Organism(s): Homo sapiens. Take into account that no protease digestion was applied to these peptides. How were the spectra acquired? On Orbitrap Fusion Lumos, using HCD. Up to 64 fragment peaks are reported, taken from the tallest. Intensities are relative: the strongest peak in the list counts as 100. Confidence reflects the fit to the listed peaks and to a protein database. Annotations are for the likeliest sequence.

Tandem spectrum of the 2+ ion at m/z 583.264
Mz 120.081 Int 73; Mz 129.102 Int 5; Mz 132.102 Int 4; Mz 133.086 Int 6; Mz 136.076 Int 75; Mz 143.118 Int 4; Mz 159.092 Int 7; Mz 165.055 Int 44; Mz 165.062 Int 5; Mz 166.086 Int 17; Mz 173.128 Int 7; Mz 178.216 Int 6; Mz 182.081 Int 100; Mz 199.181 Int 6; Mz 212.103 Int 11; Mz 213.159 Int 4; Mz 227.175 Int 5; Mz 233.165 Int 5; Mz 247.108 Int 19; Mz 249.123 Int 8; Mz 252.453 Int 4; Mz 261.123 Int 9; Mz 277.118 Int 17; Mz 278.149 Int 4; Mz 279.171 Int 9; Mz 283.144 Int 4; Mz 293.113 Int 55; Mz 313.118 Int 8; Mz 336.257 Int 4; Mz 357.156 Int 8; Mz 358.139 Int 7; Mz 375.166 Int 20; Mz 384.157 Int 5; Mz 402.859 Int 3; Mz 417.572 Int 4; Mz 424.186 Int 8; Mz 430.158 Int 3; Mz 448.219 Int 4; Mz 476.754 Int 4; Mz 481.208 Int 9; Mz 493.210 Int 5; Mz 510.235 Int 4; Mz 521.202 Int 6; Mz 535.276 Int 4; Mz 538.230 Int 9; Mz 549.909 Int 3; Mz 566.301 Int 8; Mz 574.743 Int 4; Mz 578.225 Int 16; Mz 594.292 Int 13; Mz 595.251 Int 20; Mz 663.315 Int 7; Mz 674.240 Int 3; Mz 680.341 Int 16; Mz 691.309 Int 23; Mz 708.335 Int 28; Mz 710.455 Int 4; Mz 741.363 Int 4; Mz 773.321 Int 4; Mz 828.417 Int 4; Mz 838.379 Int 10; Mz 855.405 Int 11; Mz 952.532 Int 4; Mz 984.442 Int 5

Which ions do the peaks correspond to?
y1 +Y	182.081
b2 +NP	212.103
b3 +Y	375.166
b4 +Y	538.230
b5 +G	595.251
b6 +L	708.335
b7 +F	855.405
b8 +E	984.442
y2-H2O	293.113
b3-H2O	357.156
b3-NH3	358.139
b4-NH3	521.202
b5-NH3	578.225
b6-NH3	691.309
b7-NH3	838.379
a4	510.235
a6	680.341
int(FE-CO)	249.123
int(PY)	261.123
int(FE)	277.118
int(YYG)	384.157
int(PYY)	424.186
int(PYYG)	481.208
int(PYYGL)	594.292
int(PYYGLF)	741.363
immonium F	120.081
immonium Y	136.076

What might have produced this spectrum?
NPYYGLFEY (99%)

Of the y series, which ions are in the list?
y1.

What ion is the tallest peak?
The signal at m/z 182.081 is annotated y1: the last residue (Y), charge 1+.

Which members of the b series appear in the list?
b2, b3, b4, b5, b6, b7 and b8.